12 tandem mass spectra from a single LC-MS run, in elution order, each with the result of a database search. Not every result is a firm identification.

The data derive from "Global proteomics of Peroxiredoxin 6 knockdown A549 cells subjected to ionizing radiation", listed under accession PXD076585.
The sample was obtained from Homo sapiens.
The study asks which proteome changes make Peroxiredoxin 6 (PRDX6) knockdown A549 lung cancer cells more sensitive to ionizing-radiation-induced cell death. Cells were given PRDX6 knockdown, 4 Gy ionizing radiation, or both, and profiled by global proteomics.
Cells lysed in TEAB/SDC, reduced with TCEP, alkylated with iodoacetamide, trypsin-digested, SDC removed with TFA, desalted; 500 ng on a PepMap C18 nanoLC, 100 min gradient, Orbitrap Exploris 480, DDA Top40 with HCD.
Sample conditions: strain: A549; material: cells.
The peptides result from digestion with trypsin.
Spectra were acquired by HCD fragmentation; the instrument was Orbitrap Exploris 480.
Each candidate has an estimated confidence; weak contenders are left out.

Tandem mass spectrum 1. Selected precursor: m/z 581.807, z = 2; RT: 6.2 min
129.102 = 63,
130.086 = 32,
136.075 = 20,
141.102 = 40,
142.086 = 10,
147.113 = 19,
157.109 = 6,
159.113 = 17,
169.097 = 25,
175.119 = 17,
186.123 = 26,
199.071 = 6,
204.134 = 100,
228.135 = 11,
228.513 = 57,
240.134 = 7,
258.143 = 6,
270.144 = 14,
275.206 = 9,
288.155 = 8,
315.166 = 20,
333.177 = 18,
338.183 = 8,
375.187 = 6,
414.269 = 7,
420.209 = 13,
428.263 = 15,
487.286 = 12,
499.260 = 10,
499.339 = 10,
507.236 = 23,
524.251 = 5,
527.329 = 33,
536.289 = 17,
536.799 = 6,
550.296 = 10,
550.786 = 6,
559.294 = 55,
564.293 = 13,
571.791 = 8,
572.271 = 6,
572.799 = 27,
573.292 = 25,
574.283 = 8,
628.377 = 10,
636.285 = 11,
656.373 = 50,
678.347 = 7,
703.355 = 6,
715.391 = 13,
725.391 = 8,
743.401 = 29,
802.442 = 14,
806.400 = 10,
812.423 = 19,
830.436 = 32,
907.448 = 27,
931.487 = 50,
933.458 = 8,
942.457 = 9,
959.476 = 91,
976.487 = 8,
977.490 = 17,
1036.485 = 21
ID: RATVVESSEK[+57.0215]
Confidence: 40%
Other contenders: RATVVESSE[+57.0215]K (prob. 35%); other (prob. 25%)
Marked peaks (first sequence): y1 (204.134); y2 (333.177); y3 (420.209); y4 (507.236); y5 (636.285); b4 (428.263); b5 (527.329); b6 (656.373); b7 (743.401); b8 (830.436); b9 (959.476); y1-H2O (186.123); y2-H2O (315.166); b7-H2O (725.391); b8-H2O (812.423); b9-NH3 (942.457); a5 (499.339); a6 (628.377); a8 (802.442); a9 (931.487); precursor-H2O 2+ (572.799); precursor-NH3 2+ (573.292)

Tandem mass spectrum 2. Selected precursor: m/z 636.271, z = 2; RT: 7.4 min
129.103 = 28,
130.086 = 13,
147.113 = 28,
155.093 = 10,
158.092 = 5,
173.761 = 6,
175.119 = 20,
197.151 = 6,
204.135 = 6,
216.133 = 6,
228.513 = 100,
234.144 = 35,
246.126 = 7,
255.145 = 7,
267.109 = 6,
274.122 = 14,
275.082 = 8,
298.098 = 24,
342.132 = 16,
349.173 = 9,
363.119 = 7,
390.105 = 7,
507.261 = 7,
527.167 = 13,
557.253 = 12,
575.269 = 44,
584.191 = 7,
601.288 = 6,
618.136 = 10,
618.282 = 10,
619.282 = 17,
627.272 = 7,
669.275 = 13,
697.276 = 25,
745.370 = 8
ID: HC[+57.0215]NN[+0.9840]GIPEDSK
Confidence: 95%
Species: Homo sapiens
Order not fixed by the main ion series: H1-C2, N3-N4, P7-E8
Marked peaks: y1 (147.113); y2 (234.144); y3 (349.173); y5 (575.269); y7 (745.370); b2 (298.098); b4 (527.167); b5 (584.191); b6 (697.276); y1-H2O (129.103); y1-NH3 (130.086); y2-H2O (216.133); y5-H2O (557.253); a6 (669.275); precursor-H2O 2+ (627.272); C[+57.0215]N internal (275.082); PED internal (342.132)

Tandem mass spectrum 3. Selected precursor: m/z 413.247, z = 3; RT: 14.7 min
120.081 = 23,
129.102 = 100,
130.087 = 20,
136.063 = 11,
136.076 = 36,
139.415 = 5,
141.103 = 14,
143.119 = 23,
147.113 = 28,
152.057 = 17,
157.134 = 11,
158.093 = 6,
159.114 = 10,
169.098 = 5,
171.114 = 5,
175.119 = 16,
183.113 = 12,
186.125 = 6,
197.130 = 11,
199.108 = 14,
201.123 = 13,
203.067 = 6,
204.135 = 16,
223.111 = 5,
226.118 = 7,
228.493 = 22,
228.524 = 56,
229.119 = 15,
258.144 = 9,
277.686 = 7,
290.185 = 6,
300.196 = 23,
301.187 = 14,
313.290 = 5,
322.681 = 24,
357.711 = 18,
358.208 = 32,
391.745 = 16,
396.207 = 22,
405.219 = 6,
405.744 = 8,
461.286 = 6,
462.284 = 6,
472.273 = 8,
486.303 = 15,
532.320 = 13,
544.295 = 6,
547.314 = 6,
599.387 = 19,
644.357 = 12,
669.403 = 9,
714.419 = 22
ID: KGPQIDIK[+57.0215]GPK
Confidence: 35%
Other contenders: KGPQIDIKGPK[+57.0215] (prob. 20%); other (prob. 45%)
Marked peaks (first sequence): y1 (147.113); y3 (301.187); y4 (486.303); y5 (599.387); y5 2+ (300.196); y6 (714.419); y6 2+ (357.711); b2 (186.125); y1-H2O (129.102); y1-NH3 (130.087); y7-NH3 2+ (405.744); b2-NH3 (169.098)

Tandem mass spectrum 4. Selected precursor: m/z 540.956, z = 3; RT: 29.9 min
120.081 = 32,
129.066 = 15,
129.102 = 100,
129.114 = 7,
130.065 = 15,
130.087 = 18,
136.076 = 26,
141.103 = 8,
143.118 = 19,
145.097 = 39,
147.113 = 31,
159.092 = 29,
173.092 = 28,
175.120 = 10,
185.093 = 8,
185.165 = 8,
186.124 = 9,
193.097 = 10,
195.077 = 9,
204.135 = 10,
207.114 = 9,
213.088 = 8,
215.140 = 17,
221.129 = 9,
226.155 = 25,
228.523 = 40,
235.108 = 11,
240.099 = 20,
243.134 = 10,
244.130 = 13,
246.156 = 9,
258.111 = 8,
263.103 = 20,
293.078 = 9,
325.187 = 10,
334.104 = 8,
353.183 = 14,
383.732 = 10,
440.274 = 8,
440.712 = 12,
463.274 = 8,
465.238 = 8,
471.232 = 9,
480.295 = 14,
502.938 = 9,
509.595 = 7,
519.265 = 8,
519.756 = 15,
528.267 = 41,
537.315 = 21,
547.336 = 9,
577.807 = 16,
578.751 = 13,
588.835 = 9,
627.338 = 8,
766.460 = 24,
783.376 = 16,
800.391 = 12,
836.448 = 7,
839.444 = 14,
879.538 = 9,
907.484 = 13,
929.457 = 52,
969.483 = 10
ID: NPDTQWITK[+57.0215]PVHK
Confidence: 25%
Other contenders: NPDTQWITKPVH[+57.0215]K (prob. 15%); other (prob. 60%)
Marked peaks (first sequence): y1 (147.113); y4 (480.295); y6 (766.460); y6 2+ (383.732); y7 (879.538); y7 2+ (440.274); y12 3+ (502.938); y1-H2O (129.102); y1-NH3 (130.087); y9-NH3 2+ (588.835); b2-NH3 (195.077); W immonium (159.092)

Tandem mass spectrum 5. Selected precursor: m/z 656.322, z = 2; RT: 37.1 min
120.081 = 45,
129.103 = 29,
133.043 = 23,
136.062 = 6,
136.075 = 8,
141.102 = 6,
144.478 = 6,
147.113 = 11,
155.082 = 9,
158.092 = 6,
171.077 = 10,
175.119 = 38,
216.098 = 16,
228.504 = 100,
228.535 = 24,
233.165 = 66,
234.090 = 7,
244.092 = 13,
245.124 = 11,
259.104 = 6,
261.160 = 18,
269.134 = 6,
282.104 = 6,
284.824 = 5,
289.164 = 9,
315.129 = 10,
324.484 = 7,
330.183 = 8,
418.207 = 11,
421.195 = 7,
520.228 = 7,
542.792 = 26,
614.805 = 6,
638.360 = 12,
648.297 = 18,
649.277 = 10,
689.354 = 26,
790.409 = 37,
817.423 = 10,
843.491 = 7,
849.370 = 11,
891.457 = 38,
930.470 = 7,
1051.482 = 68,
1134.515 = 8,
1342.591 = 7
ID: FIC[+57.0215]TTSAIQ[+0.9840]NR
Confidence: 55%
Other contenders: FIC[+57.0215]TTSAIQN[+0.9840]R (prob. 45%)
Species: Homo sapiens
Marked peaks (first sequence): y1 (175.119); y2 (289.164); y3 (418.207); y6 (689.354); y7 (790.409); y8 (891.457); y9 (1051.482); b2 (261.160); b3 (421.195); y1-NH3 (158.092); a2 (233.165); Q[+0.9840]N-CO internal (216.098); Q[+0.9840]N internal (244.092); F immonium (120.081); C(cam) immonium (133.043)

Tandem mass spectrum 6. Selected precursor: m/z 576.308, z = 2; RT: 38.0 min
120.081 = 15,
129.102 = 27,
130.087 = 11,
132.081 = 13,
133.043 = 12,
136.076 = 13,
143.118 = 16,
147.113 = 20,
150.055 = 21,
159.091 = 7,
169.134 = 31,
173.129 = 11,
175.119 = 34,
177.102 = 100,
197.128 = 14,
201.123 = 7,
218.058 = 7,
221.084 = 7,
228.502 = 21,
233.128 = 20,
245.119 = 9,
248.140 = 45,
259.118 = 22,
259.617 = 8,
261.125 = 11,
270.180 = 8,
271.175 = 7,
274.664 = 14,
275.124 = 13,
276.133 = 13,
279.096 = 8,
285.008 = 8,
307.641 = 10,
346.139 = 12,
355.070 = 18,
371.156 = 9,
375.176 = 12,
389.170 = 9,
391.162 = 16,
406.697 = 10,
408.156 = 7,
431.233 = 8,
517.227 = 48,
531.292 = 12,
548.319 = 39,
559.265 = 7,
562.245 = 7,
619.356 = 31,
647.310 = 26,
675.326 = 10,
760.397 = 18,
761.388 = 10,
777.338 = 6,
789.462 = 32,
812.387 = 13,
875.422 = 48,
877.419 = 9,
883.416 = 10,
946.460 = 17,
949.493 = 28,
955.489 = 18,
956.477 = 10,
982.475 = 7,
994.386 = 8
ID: no confident match

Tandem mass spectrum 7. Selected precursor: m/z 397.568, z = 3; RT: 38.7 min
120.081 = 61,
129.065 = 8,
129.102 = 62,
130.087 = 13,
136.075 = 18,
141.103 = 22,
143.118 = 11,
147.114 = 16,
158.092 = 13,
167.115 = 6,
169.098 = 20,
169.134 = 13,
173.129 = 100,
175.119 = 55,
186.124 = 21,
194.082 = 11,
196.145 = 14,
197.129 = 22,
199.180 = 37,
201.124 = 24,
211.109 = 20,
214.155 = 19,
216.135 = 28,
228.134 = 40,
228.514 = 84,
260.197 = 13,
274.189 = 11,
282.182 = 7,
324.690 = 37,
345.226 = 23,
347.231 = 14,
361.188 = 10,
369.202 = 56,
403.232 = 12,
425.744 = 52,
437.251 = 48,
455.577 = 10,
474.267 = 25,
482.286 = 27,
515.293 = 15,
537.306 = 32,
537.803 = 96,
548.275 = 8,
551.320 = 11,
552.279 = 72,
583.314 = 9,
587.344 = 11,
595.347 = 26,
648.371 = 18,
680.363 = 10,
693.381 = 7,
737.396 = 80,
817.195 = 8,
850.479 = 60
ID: VQILK[+57.0215]DYVR
Confidence: 75%
Other contenders: other (prob. 25%)
Marked peaks: y1 (175.119); y2 (274.189); y3 (437.251); y4 (552.279); y5 (737.396); y5 2+ (369.202); y6 (850.479); y6 2+ (425.744); y7 2+ (482.286); b2 (228.134); y1-NH3 (158.092); y8-H2O 2+ (537.306); y8-NH3 2+ (537.803); b2-NH3 (211.109); Y immonium (136.075)

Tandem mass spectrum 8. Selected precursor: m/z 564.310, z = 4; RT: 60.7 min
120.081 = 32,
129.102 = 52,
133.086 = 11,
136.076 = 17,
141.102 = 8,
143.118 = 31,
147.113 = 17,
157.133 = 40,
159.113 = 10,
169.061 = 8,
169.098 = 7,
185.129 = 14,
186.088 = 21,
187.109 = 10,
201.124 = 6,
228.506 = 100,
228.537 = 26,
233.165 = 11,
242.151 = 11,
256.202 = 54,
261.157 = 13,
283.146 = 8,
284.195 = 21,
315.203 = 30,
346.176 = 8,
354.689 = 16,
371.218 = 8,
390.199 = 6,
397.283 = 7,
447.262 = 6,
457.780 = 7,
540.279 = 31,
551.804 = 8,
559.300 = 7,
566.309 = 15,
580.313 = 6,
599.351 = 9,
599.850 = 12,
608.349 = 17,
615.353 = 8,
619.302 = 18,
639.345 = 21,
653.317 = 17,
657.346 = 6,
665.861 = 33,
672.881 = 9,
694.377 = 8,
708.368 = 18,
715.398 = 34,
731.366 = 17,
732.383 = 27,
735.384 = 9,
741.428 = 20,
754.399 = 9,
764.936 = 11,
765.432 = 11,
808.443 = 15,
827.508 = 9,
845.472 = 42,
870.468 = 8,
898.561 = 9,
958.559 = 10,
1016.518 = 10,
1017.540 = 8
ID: [+57.0215]-VPTANVSVVDLTC[+57.0215]RLEKPAK
Confidence: 35%
Other contenders: other (prob. 65%)
Marked peaks: y1 (147.113); y3 (315.203); y9 2+ (551.804); y10 2+ (608.349); y11 2+ (665.861); y12 2+ (715.398); y13 2+ (764.936); y14 2+ (808.443); b5 (540.279); b6 (639.345); y2-NH3 (201.124); y10-H2O 2+ (599.351); y11-NH3 2+ (657.346); b7-H2O (708.368); a1 (129.102); y10-H2O 2+ iso1 (599.850); y13 2+ iso1 (765.432)

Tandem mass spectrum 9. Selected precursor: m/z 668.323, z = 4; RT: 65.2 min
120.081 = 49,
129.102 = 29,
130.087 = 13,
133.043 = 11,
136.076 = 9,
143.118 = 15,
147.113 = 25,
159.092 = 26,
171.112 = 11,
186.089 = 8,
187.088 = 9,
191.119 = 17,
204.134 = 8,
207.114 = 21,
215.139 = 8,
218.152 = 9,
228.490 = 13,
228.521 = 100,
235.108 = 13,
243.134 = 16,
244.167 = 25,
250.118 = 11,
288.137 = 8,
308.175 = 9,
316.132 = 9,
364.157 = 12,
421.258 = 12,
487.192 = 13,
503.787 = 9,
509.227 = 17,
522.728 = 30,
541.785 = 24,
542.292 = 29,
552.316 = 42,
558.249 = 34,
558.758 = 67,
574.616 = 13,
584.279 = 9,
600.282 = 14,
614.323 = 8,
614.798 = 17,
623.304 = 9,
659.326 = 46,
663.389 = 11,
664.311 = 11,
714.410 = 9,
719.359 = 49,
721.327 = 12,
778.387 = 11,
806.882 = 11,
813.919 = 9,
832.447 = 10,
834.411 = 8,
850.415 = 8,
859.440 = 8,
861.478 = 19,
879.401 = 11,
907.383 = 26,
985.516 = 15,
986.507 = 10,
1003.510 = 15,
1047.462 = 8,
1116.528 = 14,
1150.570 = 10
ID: RC[+57.0215]EAFGWHAIIVDGHSVEE[+57.0215]LC[+57.0215]K
Confidence: 15%
Other contenders: RC[+57.0215]EAFGWHAIIVDGHSVE[+57.0215]ELC[+57.0215]K (prob. 15%); other (prob. 70%)
Marked peaks (first sequence): y1 (147.113); y6 (834.411); y14 2+ (813.919); b7 (907.383); b8 2+ (522.728); b9 2+ (558.249); b10 2+ (614.798); b13 2+ (778.387); b14 2+ (806.882); y1-H2O (129.102); y1-NH3 (130.087); a7 (879.401); F immonium (120.081); C(cam) immonium (133.043); W immonium (159.092)

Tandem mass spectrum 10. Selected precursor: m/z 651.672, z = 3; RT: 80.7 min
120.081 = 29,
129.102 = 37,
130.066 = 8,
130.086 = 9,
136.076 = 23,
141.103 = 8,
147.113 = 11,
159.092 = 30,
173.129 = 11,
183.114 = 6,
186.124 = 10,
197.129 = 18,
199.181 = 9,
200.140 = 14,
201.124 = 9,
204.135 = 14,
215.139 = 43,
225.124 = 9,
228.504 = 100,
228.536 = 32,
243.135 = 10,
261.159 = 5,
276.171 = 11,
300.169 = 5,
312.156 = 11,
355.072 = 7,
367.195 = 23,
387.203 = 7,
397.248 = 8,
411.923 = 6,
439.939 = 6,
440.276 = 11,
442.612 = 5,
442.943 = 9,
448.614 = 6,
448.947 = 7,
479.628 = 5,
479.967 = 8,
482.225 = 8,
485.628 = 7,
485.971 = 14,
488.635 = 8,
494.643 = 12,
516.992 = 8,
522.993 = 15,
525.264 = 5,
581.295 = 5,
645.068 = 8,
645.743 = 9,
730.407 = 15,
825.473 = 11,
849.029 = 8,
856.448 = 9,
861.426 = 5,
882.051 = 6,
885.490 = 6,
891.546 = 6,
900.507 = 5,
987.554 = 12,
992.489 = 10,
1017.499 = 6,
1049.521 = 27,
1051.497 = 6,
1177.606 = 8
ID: EISLWFKPEELVDYK[+57.0215]
Confidence: 15%
Other contenders: EISLWFKPEELVD[+57.0215]YK (prob. 10%); other (prob. 75%)
Marked peaks (first sequence): y1 (204.135); y2 (367.195); y3 (482.225); y4 (581.295); y8 (1049.521); y8 2+ (525.264); y9 (1177.606); b2 (243.135); y1-H2O (186.124); b2-H2O (225.124); b3-H2O (312.156); a2 (215.139); SLW internal (387.203); F immonium (120.081); Y immonium (136.076); W immonium (159.092)

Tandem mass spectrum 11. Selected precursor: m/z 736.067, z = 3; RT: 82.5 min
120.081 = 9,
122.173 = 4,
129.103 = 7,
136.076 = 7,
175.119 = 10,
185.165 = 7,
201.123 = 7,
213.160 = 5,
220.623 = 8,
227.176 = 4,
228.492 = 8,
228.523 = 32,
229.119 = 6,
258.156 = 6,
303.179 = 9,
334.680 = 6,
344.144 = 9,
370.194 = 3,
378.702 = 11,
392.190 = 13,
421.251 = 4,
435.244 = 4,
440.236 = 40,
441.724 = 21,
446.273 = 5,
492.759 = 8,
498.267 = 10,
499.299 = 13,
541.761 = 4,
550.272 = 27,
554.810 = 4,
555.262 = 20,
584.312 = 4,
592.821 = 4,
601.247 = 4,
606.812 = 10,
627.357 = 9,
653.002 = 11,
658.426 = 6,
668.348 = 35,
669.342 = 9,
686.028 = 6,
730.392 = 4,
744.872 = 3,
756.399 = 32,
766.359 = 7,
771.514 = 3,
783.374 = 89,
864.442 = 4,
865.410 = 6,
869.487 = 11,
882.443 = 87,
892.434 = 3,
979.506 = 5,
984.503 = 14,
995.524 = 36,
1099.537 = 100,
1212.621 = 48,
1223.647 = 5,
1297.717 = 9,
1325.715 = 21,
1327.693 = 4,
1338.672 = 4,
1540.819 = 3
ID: HKSETDTSLIRGLVLDHGAR isolated at M+1
Confidence: 70%
Other contenders: other (prob. 30%)
Marked peaks: y1 (175.119); y3 (303.179); y4 (440.236); y4 2+ (220.623); y5 (555.262); y6 (668.348); y6 2+ (334.680)

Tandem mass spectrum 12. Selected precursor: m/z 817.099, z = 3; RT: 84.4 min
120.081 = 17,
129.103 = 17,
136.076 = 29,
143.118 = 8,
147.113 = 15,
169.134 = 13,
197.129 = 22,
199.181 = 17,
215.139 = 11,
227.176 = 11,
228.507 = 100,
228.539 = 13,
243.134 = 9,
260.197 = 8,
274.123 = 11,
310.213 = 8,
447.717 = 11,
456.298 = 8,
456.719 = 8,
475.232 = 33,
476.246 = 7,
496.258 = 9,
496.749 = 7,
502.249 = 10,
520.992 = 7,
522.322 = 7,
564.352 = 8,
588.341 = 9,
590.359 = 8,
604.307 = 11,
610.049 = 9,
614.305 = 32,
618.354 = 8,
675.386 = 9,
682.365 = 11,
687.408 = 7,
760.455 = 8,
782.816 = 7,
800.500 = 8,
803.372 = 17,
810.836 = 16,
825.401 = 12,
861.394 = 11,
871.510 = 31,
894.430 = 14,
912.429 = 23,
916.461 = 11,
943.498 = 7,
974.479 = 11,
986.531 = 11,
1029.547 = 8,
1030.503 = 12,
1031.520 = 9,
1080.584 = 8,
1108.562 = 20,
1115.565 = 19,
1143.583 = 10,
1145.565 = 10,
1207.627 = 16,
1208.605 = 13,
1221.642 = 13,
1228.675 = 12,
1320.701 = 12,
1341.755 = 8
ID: [+57.0215]-RWVDPNSPVLLEDPVLC[+57.0215]ALAK
Confidence: 40%
Other contenders: RWVD[+57.0215]PNSPVLLEDPVLC[+57.0215]ALAK (prob. 30%); other (prob. 30%)
Marked peaks (first sequence): y1 (147.113); y6 (675.386); y8 (871.510); y9 (986.531); y10 (1115.565); y11 (1228.675); y12 (1341.755); b4 (614.305); b6 (825.401); b7 (912.429); b7 2+ (456.719); b9 (1108.562); b10 (1221.642); y1-H2O (129.103); b7-H2O (894.430); b7-H2O 2+ (447.717); b20-NH3 2+ (1143.583); PVL internal (310.213)